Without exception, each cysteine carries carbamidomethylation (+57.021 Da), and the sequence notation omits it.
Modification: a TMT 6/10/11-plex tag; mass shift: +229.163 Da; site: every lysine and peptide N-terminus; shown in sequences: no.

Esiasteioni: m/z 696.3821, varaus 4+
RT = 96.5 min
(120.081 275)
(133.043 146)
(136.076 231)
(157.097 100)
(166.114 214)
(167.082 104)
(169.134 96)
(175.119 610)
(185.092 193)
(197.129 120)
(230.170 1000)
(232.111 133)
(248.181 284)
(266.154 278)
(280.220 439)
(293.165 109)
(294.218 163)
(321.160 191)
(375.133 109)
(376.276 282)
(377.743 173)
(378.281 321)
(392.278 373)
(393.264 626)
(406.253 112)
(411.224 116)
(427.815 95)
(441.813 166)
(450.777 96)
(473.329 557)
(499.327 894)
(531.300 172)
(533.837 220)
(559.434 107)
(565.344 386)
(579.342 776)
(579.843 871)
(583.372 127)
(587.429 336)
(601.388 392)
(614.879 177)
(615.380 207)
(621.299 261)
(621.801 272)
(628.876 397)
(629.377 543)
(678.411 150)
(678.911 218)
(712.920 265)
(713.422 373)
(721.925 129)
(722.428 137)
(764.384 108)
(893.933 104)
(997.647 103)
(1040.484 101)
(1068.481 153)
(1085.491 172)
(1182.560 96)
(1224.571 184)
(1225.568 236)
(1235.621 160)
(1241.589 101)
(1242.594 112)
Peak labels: 175.12: y1 +R, 166.11: y2(2+) +R, 531.30: y4 +AE, 266.15: y4(2+), 1241.59: y10, 621.30: y10(2+), 587.43: b1 +K, 294.22: b1(2+), 392.28: b3(2+) +PV, 441.81: b4(2+) +V, 997.65: b5 +D, 499.33: b5(2+), 579.34: b6(2+) +C, 628.88: b7(2+) +V, 678.41: b8(2+) +V, 721.93: b9(2+) +S, 1040.48: y8-NH3, 1224.57: y10-NH3, 712.92: b9-H2O(2+), 559.43: a1, 375.13: internal VDC, 411.22: internal PVVD, 120.08: imm. F, 133.04: imm. C(cam), 136.08: imm. Y, 230.17: whole tag, 579.84: b6(2+) 13C, 621.80: y10(2+) 13C, 629.38: b7(2+) 13C, 678.91: b8(2+) 13C, 713.42: b9-H2O(2+) 13C, 722.43: b9(2+) 13C, 1225.57: y10-NH3 13C, 1242.59: y10 13C
Shortlist:
- KPVVDCVVSVPSFYTDAERR, 0.99
Modifications: only the fixed ones; Calculated mass: 2781.4889 Da; Precursor mass error: +3.7 ppm; Backbone bonds with an ion: 12 of 19; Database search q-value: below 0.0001; Precursor neutral mass: 2781.499 Da; Residues whose order the peaks leave open: P2-V3, P11-D16, A17-E18

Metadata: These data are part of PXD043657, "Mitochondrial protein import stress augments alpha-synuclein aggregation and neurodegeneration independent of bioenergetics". Taxon: Mus musculus. Conditions of this sample: material: spinal cord, Triton X-100 insoluble fraction; extract: 0.5% Triton X-100 insoluble fraction. The digestion used trypsin. Instrument used: Orbitrap Fusion Lumos.